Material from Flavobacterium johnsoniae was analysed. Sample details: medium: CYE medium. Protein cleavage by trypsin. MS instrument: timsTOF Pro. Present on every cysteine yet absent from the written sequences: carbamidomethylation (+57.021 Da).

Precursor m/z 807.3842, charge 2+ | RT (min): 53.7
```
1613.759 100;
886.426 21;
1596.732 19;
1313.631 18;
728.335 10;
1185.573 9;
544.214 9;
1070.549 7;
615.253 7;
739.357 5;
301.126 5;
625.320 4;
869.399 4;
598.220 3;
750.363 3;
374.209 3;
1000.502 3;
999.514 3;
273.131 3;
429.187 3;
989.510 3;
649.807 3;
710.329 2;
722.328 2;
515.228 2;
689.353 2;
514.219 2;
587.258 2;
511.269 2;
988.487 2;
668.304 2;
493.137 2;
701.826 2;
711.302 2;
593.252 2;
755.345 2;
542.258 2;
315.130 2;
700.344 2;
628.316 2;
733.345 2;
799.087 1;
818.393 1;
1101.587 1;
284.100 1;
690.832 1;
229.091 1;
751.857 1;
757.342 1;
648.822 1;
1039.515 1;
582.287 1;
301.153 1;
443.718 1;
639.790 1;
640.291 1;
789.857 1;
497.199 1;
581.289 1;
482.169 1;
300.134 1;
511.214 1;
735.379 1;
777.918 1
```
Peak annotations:
ion	m/z
y3 +AQR	374.209
y4 +H	511.269
y5 +N	625.320
y6 +N	739.357
y7 +F	886.426
y7 2+	443.718
y8 +I	999.514
y9 +A	1070.549
y10 +D	1185.573
y11 +Q	1313.631
y12 2+ +W	750.363
b2 +NW	301.126
b3 +Q	429.187
b4 +D	544.214
b5 +A	615.253
b6 +I	728.335
y6-NH3	722.328
y7-NH3	869.399
b2-NH3	284.100
b5-NH3	598.220
b6-H2O	710.329
b6-NH3	711.302
a2	273.131
a5	587.258
a6	700.344
precursor	1613.759
internal NN	229.091
internal QDA	315.130
Sequences that fit:
* NWQDAIFNNHAQR: almost certain
Calculated mass: 1612.7495 Da
Precursor error: +2.7 ppm
Share of listed intensity explained: 76%
Cleavages seen: 10 of 12
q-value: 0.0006
Protein: TonB-linked outer membrane protein, SusC/RagA family (SAMN05444388_101374, A0A1M5GE35)
Location: 294-306
Taxon: Flavobacterium johnsoniae
Observed mass: 1612.754 Da
Specificity: one end was not made by the enzyme
Order taken from the database: A11-R13